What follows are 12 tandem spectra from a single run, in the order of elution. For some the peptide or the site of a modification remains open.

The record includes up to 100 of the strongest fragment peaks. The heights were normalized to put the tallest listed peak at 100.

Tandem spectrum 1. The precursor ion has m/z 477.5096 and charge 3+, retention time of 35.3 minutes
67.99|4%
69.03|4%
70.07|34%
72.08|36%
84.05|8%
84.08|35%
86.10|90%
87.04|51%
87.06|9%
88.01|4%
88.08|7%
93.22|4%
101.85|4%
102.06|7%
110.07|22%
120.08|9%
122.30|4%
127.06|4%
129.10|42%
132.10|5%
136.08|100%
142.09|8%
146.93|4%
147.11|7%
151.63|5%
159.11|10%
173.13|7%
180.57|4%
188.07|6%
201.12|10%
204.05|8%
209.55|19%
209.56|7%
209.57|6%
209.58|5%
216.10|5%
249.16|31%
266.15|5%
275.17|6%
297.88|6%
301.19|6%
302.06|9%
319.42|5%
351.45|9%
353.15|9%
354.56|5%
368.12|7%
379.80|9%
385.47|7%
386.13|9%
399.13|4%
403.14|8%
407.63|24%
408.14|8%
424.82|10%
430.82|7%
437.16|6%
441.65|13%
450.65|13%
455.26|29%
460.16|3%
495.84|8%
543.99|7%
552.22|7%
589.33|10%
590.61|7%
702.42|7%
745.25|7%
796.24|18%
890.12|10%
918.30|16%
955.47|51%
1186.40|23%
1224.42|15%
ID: no reliable match

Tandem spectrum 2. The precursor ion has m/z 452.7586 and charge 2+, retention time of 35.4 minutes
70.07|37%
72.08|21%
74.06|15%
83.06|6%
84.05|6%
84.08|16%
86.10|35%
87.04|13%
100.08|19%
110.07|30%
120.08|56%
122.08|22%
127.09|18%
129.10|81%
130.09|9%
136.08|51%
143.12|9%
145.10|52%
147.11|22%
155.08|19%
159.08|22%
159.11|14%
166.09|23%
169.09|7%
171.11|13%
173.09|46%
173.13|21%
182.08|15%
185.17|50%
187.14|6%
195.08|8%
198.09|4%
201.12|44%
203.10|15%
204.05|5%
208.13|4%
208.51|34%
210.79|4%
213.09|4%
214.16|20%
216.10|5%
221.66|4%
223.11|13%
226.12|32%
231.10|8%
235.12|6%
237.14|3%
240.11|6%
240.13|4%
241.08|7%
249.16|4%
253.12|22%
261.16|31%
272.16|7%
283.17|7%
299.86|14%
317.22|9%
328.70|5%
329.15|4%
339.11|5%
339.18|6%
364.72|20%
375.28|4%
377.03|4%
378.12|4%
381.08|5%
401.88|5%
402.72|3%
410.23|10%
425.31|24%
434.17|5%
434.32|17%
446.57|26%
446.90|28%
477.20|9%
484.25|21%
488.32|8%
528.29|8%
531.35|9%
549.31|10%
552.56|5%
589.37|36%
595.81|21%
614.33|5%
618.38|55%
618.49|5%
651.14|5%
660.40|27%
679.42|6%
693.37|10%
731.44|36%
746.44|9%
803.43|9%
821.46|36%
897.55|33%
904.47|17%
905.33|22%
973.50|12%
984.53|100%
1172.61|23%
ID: ASQSTLGLK
ID confidence: very likely
Share of listed intensity explained: 17% | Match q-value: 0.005 | Organism: Homo sapiens
Annotation: 147.11 = y1; 317.22 = y3; 531.35 = y5; 618.38 = y6; 746.44 = y7; 159.08 = b2; 129.10 = y1-H2O; 130.09 = y1-NH3; 364.72 = y7-H2O^2; 74.06 = imm. T; 84.05 = imm. Q-NH3; 84.08 = imm. K-NH3; 86.10 = imm. L/I

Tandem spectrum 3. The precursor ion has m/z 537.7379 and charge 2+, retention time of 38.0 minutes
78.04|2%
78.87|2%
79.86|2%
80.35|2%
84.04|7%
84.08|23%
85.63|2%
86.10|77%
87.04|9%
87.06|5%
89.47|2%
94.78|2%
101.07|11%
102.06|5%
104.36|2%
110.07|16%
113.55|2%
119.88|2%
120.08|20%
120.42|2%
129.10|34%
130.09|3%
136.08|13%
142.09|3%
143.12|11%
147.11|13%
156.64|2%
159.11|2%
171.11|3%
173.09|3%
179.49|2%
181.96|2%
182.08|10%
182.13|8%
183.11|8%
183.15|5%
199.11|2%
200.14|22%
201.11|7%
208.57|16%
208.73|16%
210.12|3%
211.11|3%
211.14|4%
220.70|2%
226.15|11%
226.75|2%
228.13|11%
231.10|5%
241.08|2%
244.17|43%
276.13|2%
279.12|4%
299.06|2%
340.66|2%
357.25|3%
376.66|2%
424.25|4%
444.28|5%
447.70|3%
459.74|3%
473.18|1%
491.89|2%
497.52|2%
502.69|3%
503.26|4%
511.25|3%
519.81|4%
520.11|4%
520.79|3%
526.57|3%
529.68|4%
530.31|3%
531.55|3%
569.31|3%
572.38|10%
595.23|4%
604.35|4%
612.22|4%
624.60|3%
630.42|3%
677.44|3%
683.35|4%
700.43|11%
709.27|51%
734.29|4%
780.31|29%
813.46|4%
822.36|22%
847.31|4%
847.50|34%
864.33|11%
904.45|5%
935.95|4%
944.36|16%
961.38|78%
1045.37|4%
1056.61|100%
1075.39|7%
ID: IPMNDHNAY
ID confidence: long shot
Annotation: 182.08 = y1; 864.33 = y7; 961.38 = y8; 211.14 = b2; 822.36 = b7; 847.31 = y7-NH3; 944.36 = y8-NH3; 183.15 = a2; 595.23 = internal PMNDH; 709.27 = internal PMNDHN; 86.10 = imm. L/I; 87.06 = imm. N; 110.07 = imm. H; 136.08 = imm. Y
Likely also present: QVFQKSLPK/2 at m/z 537.82, with 147.11 = y1; 228.13 = b2; 244.17 = y2; 357.25 = y3; 444.28 = y4; 503.26 = b4; 572.38 = y5; 700.43 = y6; 847.50 = y7

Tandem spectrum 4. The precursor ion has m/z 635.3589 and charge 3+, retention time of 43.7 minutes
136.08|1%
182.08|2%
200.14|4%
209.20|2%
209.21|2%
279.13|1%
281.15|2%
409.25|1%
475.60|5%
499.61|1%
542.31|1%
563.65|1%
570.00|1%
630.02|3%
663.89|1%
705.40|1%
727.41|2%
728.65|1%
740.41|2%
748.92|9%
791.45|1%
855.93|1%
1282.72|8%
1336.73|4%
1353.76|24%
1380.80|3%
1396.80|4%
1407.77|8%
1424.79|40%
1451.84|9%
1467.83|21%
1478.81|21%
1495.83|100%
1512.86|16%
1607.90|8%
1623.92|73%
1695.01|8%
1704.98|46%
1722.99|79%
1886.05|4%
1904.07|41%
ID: RLRRPGGSYPAAAAAKVY
ID confidence: very likely
Share of listed intensity explained: 86% | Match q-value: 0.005 | Organism: Homo sapiens
Annotation: 182.08 = y1; 281.15 = y2; 409.25 = y3; 1282.72 = b12; 1353.76 = b13; 1424.79 = b14; 1495.83 = b15; 1623.92 = b16; 1722.99 = b17; 1336.73 = b13-NH3; 1407.77 = b14-NH3; 1478.81 = b15-NH3; 1704.98 = b17-H2O; 1396.80 = a14; 1467.83 = a15; 1695.01 = a17; 1904.07 = precursor; 200.14 = internal AK; 136.08 = imm. Y

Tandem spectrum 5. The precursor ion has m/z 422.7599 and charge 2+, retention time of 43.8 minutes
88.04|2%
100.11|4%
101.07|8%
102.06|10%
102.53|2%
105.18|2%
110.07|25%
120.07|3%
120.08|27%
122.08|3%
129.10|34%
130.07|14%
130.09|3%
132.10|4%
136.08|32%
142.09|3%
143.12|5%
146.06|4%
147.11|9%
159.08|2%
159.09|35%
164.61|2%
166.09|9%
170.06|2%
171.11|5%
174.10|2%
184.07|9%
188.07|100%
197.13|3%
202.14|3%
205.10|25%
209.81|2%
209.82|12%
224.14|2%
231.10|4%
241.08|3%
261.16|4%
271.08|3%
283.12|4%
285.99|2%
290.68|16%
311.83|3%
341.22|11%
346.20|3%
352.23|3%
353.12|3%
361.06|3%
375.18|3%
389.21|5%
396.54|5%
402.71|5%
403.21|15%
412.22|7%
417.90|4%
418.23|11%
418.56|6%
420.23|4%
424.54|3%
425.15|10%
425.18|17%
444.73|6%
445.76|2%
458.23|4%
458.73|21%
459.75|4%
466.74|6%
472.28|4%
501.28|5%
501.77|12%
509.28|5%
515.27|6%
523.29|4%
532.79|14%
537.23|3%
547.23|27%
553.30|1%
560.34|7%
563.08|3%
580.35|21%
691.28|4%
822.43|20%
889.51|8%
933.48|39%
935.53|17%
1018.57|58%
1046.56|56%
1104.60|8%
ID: none found

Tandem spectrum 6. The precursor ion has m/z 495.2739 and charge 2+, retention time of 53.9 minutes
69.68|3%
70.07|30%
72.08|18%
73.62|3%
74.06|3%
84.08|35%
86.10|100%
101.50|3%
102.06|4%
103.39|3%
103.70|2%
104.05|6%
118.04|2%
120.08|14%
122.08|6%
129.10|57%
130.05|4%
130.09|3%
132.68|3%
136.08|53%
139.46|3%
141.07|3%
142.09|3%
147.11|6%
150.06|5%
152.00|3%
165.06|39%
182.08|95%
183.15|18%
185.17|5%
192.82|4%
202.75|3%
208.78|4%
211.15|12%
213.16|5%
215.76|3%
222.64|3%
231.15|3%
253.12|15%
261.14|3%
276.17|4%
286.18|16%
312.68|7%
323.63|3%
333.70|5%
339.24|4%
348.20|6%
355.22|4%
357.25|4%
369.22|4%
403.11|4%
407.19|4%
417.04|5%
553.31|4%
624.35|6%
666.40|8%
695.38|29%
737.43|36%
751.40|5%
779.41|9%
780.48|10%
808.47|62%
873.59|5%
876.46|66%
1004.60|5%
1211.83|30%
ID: LPARIDAAY
ID confidence: very likely
Share of listed intensity explained: 57% | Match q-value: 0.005 | Organism: Homo sapiens
Annotation: 182.08 = y1; 253.12 = y2; 779.41 = y7; 876.46 = y8; 211.15 = b2; 666.40 = b6; 333.70 = b6^2; 737.43 = b7; 369.22 = b7^2; 808.47 = b8; 183.15 = a2; 780.48 = a8; 553.31 = internal PARID; 624.35 = internal PARIDA; 70.07 = imm. P; 86.10 = imm. L/I; 136.08 = imm. Y

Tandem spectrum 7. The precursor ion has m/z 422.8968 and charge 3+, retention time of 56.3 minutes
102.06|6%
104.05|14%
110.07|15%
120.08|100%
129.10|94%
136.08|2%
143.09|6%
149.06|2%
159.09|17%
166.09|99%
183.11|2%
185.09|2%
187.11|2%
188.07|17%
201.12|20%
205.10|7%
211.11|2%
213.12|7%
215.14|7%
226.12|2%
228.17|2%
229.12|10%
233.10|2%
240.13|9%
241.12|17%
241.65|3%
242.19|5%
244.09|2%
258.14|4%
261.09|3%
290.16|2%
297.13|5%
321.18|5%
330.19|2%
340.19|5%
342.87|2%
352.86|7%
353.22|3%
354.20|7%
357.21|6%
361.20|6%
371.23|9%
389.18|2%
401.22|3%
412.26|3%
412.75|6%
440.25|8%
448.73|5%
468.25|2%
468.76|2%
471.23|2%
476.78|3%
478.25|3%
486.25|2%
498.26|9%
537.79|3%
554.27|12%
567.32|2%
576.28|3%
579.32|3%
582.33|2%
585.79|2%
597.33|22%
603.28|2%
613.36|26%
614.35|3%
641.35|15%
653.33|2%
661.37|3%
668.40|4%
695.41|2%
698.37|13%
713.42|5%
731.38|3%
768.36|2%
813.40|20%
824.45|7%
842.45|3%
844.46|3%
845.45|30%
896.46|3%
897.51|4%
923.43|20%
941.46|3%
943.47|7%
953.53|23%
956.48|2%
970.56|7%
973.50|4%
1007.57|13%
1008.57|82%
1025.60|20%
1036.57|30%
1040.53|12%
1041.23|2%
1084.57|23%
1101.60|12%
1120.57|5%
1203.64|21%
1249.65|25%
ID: KEIKDVKEMF
ID confidence: near certain
Share of listed intensity explained: 39% | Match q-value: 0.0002 | Organism: Homo sapiens
Annotation: 166.09 = y1; 297.13 = y2; 554.27 = y4; 653.33 = y5; 768.36 = y6; 896.46 = y7; 448.73 = y7^2; 258.14 = b2; 371.23 = b3; 614.35 = b5; 713.42 = b6; 357.21 = b6^2; 970.56 = b8; 1101.60 = b9; 1120.57 = y9-H2O; 240.13 = b2-H2O; 241.12 = b2-NH3; 353.22 = b3-H2O; 354.20 = b3-NH3; 241.65 = b4-NH3^2; 597.33 = b5-NH3; 695.41 = b6-H2O; 412.26 = b7-H2O^2; 412.75 = b7-NH3^2; 953.53 = b8-NH3; 476.78 = b8-H2O^2; 1084.57 = b9-NH3; 389.18 = internal KEM; 486.25 = internal EIKD; 102.06 = imm. E; 104.05 = imm. M; 120.08 = imm. F

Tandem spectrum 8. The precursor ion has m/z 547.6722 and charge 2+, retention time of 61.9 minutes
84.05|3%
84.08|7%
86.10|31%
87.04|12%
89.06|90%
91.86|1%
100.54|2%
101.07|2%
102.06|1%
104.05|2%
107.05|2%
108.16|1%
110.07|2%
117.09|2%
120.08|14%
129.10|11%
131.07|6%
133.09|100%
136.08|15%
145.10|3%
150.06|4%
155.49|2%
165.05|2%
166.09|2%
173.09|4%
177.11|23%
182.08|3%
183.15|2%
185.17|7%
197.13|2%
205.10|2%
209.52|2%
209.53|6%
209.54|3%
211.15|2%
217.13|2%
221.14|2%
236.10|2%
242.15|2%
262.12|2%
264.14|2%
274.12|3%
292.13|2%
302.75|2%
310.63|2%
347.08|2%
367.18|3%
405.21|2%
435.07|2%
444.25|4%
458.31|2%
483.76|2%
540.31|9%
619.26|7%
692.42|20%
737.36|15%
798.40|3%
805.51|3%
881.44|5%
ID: no confident match

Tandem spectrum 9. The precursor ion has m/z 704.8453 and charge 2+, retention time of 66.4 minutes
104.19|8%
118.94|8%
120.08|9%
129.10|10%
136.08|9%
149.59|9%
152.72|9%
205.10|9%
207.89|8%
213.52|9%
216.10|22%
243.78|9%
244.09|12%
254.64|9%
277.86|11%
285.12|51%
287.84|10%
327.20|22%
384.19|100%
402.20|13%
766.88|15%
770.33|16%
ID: no reliable match

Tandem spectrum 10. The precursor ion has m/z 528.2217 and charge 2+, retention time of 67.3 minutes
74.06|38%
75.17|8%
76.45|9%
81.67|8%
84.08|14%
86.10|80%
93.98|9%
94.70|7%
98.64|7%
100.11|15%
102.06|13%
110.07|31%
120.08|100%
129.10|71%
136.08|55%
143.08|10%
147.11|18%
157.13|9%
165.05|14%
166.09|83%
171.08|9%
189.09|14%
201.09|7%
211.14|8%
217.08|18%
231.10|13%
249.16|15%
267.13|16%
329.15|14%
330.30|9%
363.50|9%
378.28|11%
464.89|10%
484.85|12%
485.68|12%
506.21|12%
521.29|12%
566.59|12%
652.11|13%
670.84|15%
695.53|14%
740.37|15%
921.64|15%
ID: none found

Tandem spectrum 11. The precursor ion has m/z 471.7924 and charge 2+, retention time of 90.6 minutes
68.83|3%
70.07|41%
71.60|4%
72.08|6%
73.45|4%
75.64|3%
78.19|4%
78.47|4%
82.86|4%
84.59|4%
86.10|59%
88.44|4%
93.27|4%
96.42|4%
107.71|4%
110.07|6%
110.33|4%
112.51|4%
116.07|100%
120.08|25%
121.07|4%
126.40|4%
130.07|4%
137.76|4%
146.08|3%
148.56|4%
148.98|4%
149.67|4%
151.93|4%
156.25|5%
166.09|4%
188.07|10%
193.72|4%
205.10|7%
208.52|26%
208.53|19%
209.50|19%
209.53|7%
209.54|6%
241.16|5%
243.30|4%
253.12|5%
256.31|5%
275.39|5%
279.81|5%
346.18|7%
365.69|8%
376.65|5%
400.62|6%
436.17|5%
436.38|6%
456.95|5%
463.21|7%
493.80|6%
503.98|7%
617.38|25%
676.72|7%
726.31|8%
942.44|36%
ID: none found

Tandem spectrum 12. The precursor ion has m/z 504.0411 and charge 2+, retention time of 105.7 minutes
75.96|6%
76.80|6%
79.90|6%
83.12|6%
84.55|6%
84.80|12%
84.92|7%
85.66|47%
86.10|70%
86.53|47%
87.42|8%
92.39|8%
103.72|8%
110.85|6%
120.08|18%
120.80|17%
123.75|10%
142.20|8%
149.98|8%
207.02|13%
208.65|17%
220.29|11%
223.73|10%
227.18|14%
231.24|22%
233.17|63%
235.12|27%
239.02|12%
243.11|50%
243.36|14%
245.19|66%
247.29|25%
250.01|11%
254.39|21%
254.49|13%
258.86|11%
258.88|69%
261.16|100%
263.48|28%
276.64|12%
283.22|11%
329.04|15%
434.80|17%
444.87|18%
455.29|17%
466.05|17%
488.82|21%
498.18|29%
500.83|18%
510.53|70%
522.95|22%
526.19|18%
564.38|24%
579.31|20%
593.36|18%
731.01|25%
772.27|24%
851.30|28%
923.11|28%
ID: unknown

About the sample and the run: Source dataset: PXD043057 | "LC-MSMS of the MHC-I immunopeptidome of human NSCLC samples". The sample derives from Homo sapiens. No digest: the peptides were measured without adding a protease. Data were collected on orbitrap.